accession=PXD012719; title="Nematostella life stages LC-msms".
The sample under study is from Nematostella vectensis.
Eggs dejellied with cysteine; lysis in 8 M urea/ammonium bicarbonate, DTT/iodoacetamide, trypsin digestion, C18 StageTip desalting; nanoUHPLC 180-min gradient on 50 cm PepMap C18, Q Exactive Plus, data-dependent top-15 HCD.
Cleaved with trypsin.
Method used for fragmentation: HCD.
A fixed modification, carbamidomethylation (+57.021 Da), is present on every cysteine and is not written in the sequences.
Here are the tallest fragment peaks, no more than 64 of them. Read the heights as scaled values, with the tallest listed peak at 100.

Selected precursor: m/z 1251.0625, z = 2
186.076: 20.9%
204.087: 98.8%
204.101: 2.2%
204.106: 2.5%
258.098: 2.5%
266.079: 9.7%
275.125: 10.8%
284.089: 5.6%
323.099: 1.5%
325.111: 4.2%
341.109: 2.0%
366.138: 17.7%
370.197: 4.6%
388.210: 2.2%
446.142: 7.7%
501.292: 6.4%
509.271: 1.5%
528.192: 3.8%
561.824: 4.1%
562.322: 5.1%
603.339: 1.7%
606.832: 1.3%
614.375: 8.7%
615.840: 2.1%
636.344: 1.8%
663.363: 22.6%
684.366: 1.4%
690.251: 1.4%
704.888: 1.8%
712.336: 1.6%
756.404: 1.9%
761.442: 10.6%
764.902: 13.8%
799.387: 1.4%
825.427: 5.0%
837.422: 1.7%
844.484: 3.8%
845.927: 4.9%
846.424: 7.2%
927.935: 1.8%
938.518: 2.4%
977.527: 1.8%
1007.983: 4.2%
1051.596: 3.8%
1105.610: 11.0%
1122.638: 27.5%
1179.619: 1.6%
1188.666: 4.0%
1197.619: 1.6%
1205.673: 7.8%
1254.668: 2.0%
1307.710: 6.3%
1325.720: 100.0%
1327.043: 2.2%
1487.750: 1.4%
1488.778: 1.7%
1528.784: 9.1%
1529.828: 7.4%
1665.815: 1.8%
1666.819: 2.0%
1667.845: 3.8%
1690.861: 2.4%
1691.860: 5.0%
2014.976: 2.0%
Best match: HHILLFTN[+1378.4757]K - highly likely, 90%
Modifications: an N-glycan of composition HexNAc2Hex6 on N8
Monoisotopic mass: 2500.1103 Da
Bond coverage: 5 of 8
Protein: Protein disulfide-isomerase (NEMVEDRAFT_v1g118540, A7SHH5)
Protein positions: 251-259
Residues whose order the peaks leave open: T7-K9
Fragment annotation: 186.076 = HexNAc-H2O oxonium, 204.087 = HexNAc oxonium, 275.125 = b2, 366.138 = HexHexNAc oxonium, 370.197 = b3-H2O, 388.210 = b3, 501.292 = b4, 509.271 = y4, 528.192 = Hex2HexNAc oxonium, 561.824 = Y0++, 562.322 = Y0++ iso1, 614.375 = b5, 663.363 = Y1++, 761.442 = b6, 764.902 = Y2++, 844.484 = b7-H2O, 845.927 = Y3++, 846.424 = Y3++ iso1, 1007.983 = Y5++, 1122.638 = Y0, 1325.720 = Y1, 1528.784 = Y2, 1690.861 = Y3